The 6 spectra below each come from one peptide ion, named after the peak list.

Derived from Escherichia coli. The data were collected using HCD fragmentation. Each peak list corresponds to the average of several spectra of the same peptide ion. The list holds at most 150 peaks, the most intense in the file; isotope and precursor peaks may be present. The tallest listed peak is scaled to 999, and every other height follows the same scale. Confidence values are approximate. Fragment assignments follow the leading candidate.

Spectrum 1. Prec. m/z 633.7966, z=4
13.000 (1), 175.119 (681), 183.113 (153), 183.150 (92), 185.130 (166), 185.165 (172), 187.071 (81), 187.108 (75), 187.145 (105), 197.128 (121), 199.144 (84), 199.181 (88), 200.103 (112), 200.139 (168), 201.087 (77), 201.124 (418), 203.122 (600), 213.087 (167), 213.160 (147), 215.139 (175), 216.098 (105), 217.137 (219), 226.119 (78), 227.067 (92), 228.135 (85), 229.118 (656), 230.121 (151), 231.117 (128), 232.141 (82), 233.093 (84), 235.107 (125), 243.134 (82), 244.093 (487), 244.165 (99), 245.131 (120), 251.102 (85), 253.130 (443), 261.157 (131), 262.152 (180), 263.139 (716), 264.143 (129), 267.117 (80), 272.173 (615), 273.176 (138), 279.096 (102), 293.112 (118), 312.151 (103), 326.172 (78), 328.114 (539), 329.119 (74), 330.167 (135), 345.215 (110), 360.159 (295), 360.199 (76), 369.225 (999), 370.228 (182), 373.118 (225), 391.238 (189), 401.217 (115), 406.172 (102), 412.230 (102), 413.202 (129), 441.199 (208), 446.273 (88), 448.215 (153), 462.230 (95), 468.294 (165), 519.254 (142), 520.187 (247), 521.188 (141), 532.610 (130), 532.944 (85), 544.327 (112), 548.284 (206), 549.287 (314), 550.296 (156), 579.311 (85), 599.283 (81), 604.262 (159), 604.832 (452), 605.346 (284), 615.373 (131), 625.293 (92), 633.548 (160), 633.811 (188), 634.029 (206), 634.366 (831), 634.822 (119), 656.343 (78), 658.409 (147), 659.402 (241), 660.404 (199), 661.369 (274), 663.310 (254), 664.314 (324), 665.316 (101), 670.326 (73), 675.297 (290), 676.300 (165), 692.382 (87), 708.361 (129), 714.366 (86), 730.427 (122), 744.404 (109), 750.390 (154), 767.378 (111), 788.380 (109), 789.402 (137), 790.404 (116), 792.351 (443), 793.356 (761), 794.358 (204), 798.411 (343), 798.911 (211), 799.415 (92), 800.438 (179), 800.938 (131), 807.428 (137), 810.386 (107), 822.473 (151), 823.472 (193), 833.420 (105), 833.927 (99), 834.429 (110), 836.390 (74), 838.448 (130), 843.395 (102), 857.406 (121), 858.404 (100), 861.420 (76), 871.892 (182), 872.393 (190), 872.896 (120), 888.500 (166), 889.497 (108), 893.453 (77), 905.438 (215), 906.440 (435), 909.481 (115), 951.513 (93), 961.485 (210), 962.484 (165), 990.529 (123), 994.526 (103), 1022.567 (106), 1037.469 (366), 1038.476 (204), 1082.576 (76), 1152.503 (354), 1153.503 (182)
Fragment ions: 175.119 y1 +R, 272.173 y2 +P, 369.225 y3 +P, 468.294 y4 +V, 604.832 y11^2+, 213.087 b2 +DP, 328.114 b3 +D, 441.199 b4 +I, 604.262 b5 +Y, 675.297 b6 +A, 788.380 b7 +I, 413.202 a4, 244.093 internal EGG, 326.172 internal PDI, 401.217 internal GFVP, 273.176 y2 M+1, 329.119 b3 M+1, 370.228 y3 M+1, 676.300 b6 M+1
Peptide candidates:
- DPDIYAIGDCASCPRPEGGFVPPR | confident, 99%
Intensity explained: 20%
Taxon: Escherichia coli

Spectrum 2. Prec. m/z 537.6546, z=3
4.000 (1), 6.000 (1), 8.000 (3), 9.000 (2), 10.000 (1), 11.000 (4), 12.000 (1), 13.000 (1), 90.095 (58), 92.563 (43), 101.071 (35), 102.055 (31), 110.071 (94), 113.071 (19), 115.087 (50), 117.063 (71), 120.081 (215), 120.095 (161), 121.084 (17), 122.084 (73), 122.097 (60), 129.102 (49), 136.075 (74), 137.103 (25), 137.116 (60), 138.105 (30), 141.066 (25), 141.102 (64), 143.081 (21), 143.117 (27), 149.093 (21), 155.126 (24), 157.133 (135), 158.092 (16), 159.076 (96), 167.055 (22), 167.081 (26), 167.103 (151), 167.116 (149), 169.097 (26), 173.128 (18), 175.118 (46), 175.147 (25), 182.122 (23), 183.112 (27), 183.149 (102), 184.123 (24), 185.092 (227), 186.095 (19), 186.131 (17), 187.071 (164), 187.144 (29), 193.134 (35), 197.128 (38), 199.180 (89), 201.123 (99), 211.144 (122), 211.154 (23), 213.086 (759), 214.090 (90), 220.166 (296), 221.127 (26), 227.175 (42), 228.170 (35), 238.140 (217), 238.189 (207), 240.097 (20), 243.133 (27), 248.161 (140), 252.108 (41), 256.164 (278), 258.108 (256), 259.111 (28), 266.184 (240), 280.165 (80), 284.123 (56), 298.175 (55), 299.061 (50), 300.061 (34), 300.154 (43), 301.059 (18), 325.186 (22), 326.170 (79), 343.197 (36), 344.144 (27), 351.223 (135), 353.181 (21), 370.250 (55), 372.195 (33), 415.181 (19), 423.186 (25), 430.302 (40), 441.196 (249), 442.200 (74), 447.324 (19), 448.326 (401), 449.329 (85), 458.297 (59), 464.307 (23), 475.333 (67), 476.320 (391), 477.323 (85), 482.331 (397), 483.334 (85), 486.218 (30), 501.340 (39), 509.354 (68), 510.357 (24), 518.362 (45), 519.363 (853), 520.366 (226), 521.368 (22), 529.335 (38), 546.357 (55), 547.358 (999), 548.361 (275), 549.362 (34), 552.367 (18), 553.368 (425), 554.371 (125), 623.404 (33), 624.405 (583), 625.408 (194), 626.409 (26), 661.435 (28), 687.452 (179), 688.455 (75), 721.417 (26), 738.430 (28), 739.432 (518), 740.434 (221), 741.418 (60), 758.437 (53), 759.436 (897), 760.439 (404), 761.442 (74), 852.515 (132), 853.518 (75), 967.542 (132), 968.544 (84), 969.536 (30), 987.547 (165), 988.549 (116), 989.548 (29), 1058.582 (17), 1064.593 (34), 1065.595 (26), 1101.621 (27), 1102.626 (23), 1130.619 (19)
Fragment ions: 256.164 y2 +AR(+10.01), 482.331 y4 +II, 553.368 y5 +A, 624.405 y6 +A, 739.432 y7 +D, 852.515 y8 +I, 967.542 y9 +D, 1064.593 y10 +P, 266.184 b2 +R(+10.01)V, 182.122 b3^2+ +P, 476.320 b4 +L, 547.358 b5 +A, 759.436 b7 +PD, 987.547 b9 +ID, 1058.582 b10 +A, 167.116 y1-H2O, 721.417 y7-H2O, 238.189 a2, 448.326 a4, 519.363 a5, 115.087 internal AA-CO, 141.102 internal AP-CO, 143.081 internal AA, 159.076 internal DA-CO, 169.097 internal AP, 183.149 internal PL-CO, 185.092 internal PD-CO, 187.071 internal DA, 197.128 internal VP, 199.180 internal II-CO, 211.144 internal PL, 213.086 internal PD, 227.175 internal II, 258.108 internal DAA, 284.123 internal APD, 300.154 internal IDA, 326.170 internal PDI, 344.144 internal DID, 415.181 internal DIDA, 441.196 internal PDID, 186.095 internal PD-CO M+1, 214.090 internal PD M+1, 259.111 internal DAA M+1, 442.200 internal PDID M+1, 449.329 a4 M+1, 477.323 b4 M+1, 483.334 y4 M+1, 520.366 a5 M+1, 521.368 a5 M+2, 548.361 b5 M+1, 549.362 b5 M+2, 554.371 y5 M+1, 625.408 y6 M+1, 626.409 y6 M+2, 740.434 y7 M+1, 760.439 b7 M+1, 761.442 b7 M+2, 853.518 y8 M+1, 968.544 y9 M+1, 969.536 y9 M+2, 988.549 b9 M+1, 989.548 b9 M+2, 1065.595 y10 M+1
Peptide candidates:
- R(+10.01)VPLAPDIDAAIIAR(+10.01) | confident, 99%
Intensity explained: 73%
Taxon: Escherichia coli

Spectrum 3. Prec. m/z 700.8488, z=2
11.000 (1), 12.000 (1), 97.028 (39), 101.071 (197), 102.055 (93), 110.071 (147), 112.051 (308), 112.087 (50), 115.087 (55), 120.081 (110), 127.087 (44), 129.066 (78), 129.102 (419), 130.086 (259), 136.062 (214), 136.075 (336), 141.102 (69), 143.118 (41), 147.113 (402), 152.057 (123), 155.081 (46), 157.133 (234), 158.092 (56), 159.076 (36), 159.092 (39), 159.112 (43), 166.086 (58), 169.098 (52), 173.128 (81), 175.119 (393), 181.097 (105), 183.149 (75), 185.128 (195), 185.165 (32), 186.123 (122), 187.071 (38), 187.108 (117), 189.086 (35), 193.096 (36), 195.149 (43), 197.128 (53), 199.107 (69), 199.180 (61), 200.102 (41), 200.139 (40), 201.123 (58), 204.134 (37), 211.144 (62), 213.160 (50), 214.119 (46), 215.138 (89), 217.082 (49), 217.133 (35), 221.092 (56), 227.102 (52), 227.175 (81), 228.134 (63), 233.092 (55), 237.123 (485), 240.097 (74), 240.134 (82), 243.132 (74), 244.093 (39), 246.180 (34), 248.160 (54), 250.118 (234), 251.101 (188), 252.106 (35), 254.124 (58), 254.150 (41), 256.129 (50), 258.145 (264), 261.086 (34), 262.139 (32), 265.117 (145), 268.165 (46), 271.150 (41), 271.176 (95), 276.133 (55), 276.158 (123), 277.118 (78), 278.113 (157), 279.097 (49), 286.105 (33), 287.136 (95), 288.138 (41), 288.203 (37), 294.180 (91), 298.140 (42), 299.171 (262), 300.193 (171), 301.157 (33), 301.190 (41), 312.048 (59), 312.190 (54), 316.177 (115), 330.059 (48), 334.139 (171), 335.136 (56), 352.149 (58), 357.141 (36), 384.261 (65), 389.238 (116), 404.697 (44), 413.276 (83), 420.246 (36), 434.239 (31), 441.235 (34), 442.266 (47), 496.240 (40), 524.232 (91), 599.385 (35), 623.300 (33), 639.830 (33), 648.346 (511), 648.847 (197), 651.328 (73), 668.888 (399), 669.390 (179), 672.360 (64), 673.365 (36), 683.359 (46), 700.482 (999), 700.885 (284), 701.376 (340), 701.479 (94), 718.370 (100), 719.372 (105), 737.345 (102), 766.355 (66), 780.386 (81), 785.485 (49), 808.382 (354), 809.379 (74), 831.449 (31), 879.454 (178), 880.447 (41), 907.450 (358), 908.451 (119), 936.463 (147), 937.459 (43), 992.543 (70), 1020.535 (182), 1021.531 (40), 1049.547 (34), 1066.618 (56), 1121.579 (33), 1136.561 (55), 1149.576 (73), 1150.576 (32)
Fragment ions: 147.113 y1 +K, 248.160 y2 +T, 420.246 y4 +TA, 651.328 y7 +SGS, 766.355 y8 +D, 936.463 y10 +GI, 1049.547 y11 +I, 265.117 b2 +TY, 352.149 b3 +S, 129.102 y1-H2O, 130.086 y1-NH3, 301.190 y3-H2O, 334.139 b3-H2O, 237.123 a2, 136.075 Imm-Y, 937.459 y10 M+1
Peptide candidates:
- TYSIGIDSGSTATK | confident, 99%
Intensity explained: 17%

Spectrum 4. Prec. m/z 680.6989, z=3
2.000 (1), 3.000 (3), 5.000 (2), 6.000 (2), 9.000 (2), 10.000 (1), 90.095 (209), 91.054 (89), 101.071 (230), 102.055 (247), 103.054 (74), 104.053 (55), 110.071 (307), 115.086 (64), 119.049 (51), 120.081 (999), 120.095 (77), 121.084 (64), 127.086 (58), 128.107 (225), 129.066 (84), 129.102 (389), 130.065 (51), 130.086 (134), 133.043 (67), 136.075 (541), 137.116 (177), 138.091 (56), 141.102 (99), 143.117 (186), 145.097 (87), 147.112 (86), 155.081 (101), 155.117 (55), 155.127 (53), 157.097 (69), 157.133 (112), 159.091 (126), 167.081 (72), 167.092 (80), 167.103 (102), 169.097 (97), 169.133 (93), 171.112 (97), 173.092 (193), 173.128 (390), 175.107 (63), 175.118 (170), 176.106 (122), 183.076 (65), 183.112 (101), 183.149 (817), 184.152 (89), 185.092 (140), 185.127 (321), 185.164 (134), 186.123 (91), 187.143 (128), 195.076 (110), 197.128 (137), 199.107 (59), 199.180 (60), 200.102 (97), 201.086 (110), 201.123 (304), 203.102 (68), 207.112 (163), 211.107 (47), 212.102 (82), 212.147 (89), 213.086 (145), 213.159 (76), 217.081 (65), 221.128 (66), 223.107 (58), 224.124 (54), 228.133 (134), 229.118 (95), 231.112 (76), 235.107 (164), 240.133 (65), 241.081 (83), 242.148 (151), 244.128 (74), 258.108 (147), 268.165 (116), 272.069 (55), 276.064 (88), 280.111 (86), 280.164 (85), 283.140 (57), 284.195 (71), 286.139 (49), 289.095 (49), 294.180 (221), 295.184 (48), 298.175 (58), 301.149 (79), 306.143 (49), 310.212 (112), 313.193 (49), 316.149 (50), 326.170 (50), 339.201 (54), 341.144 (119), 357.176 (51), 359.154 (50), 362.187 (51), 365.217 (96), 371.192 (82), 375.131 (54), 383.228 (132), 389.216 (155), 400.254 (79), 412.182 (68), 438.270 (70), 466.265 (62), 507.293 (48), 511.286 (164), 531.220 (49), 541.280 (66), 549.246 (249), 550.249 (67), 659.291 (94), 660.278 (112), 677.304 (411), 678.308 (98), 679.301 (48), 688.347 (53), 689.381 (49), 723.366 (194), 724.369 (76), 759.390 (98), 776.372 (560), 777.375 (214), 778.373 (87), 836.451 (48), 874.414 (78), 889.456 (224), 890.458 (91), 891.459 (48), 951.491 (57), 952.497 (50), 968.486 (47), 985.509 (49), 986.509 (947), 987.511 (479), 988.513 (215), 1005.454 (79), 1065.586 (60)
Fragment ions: 185.127 y1 +R(+10.01), 242.148 y2 +G, 389.216 y3 +F, 549.246 y4 +C(+57.02), 677.304 y5 +Q, 776.372 y6 +V, 889.456 y7 +L, 986.509 y8 +P, 201.123 b2 +VT, 298.175 b3 +P, 660.278 y5-NH3, 183.112 b2-H2O, 280.164 b3-H2O, 173.128 a2, 283.140 internal TAQ-H2O, 301.149 internal TAQ, 310.212 internal PLV, 341.144 internal QET-H2O, 359.154 internal QET, 383.228 internal PLTA, 438.270 internal PLVQ, 511.286 internal PLTAQ, 101.071 Imm-Q, 102.055 Imm-E, 120.081 Imm-F, 133.043 Imm-C(cam), 121.084 Imm-F M+1, 550.249 y4 M+1, 678.308 y5 M+1, 679.301 y5 M+2, 777.375 y6 M+1, 778.373 y6 M+2, 890.458 y7 M+1, 891.459 y7 M+2, 987.511 y8 M+1, 988.513 y8 M+2
Peptide candidates:
- VTPLTAQETLPLVQC(+57.02)FGR(+10.01) | confident, 99%
Intensity explained: 41%
Taxon: Escherichia coli

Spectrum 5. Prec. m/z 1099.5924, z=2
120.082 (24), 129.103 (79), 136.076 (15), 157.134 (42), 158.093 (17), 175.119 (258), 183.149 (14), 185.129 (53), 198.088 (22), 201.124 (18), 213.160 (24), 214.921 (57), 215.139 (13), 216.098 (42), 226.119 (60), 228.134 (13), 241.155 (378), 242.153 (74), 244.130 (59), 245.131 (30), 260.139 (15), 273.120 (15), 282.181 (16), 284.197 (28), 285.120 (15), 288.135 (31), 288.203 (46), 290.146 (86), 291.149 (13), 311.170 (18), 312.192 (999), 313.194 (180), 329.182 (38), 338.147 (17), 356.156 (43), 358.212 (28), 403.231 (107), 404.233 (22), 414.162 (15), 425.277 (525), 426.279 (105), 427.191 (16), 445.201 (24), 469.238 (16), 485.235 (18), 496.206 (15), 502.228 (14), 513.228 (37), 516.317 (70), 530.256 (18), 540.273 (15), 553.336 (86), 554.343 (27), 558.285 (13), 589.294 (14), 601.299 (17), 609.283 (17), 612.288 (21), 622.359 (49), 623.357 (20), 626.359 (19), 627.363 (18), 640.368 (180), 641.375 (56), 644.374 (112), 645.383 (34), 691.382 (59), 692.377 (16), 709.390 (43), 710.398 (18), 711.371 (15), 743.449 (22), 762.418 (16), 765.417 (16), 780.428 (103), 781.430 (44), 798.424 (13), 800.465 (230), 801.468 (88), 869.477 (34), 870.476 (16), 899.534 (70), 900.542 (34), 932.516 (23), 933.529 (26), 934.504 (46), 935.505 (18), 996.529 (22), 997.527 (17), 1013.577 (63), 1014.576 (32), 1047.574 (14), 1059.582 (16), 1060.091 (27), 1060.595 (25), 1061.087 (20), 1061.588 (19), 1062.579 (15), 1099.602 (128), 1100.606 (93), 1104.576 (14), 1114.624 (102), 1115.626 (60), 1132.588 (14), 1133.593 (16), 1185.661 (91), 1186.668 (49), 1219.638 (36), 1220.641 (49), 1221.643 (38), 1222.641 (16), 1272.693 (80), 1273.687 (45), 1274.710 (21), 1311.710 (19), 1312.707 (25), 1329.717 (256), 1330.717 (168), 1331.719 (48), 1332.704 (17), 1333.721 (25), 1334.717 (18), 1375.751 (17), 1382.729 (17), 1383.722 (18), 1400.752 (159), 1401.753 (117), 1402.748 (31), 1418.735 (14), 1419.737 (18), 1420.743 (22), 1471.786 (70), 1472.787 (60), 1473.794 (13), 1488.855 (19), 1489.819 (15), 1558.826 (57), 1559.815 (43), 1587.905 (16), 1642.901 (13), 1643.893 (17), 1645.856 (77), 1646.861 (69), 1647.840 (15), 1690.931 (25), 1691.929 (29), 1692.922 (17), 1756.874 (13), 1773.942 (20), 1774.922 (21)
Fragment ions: 175.119 y1 +R, 290.146 y2 +D, 403.231 y3 +L, 516.317 y4 +I, 644.374 y5 +Q, 743.449 y6 +V, 800.465 y7 +G, 899.534 y8 +V, 1013.577 y9 +N, 1114.624 y10 +T, 1185.661 y11 +A, 1272.693 y12 +S, 1329.717 y13 +G, 1400.752 y14 +A, 1471.786 y15 +A, 1558.826 y16 +S, 1645.856 y17 +S, 241.155 b2 +(+27.99)-VL, 312.192 b3 +A, 425.277 b4 +L, 553.336 b5 +Q, 640.368 b6 +S, 869.477 b9 +SAA, 158.093 y1-NH3, 273.120 y2-NH3, 626.359 y5-H2O, 1311.710 y13-H2O, 1383.722 y14-NH3, 1756.874 y18-NH3, 622.359 b6-H2O, 709.390 b7-H2O, 780.428 b8-H2O, 213.160 a2, 284.197 a3, 1099.602 p^2+, 157.134 internal LA-CO, 185.129 internal LA, 198.088 internal QS-H2O, 216.098 internal QS, 228.134 internal VQ, 242.153 internal LQ, 311.170 internal LQS-H2O, 329.182 internal LQS, 426.279 internal LALQ, 291.149 y2 M+1, 313.194 b3 M+1, 404.233 y3 M+1, 554.343 b5 M+1, 623.357 b6-H2O M+1, 641.375 b6 M+1, 645.383 y5 M+1, 710.398 b7-H2O M+1, 781.430 b8-H2O M+1, 801.468 y7 M+1, 870.476 b9 M+1, 900.542 y8 M+1, 1014.576 y9 M+1, 1115.626 y10 M+1, 1186.668 y11 M+1, 1273.687 y12 M+1, 1274.710 y12 M+2, 1312.707 y13-H2O M+1, 1330.717 y13 M+1, 1331.719 y13 M+2, 1332.704 y13 M+3, 1401.753 y14 M+1, 1402.748 y14 M+2, 1472.787 y15 M+1, 1473.794 y15 M+2, 1559.815 y16 M+1, 1646.861 y17 M+1, 1647.840 y17 M+2
Peptide candidates:
- (+27.99)-VLALQSSAAGSATNVGVQILDR | confident, 99%
Intensity explained: 77%
Taxon: Escherichia coli

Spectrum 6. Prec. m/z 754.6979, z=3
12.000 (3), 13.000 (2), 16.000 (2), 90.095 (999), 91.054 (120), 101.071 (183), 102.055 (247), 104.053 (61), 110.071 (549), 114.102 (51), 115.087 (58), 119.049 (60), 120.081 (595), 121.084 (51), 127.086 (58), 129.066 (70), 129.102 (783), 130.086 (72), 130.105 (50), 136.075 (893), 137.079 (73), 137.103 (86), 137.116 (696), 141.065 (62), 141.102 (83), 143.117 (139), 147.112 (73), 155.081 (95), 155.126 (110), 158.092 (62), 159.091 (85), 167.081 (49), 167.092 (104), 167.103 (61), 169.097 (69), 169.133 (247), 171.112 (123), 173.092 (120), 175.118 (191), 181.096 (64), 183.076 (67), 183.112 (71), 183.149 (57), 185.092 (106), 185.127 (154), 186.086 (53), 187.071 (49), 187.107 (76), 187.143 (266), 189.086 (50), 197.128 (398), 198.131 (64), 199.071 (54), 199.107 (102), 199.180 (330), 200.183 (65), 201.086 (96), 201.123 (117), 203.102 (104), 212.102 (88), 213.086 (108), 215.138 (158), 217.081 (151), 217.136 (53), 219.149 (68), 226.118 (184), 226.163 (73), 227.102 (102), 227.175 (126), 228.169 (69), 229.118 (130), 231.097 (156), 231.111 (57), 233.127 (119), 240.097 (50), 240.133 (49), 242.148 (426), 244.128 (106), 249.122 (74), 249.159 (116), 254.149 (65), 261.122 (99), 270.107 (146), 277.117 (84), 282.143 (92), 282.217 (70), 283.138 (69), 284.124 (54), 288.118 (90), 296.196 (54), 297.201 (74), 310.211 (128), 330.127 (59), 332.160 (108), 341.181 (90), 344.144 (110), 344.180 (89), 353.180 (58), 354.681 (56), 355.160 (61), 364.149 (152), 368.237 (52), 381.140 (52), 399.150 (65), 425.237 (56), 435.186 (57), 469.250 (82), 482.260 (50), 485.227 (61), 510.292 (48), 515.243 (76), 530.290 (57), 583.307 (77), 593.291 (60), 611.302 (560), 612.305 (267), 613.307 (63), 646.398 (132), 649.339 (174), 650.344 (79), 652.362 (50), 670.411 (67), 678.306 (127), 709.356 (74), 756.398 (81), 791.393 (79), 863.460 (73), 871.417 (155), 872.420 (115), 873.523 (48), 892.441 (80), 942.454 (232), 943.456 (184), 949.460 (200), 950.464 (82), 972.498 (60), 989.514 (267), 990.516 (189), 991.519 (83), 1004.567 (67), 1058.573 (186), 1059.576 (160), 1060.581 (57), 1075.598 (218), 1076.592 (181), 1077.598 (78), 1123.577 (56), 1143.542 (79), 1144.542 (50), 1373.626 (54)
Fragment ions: 185.127 y1 +R(+10.01), 242.148 y2 +G, 515.243 y5 +ASD, 678.306 y6 +Y, 791.393 y7 +L, 892.441 y8 +T, 949.460 y9 +G, 1143.542 y11 +GH, 1373.626 y13 +TE, 249.122 y5-H2O^2+, 972.498 b8-H2O, 270.107 internal TEG-H2O, 288.118 internal TEG, 330.127 internal DDV, 344.144 internal IDD, 435.186 internal FTEG, 102.055 Imm-E, 110.071 Imm-H, 120.081 Imm-F, 136.075 Imm-Y, 121.084 Imm-F M+1, 137.079 Imm-Y M+1, 950.464 y9 M+1, 1144.542 y11 M+1
Peptide candidates:
- K(+8.01)YIDDVFTEGHGTLYASDGR(+10.01) | probable, 90%
Intensity explained: 23%
Taxon: Escherichia coli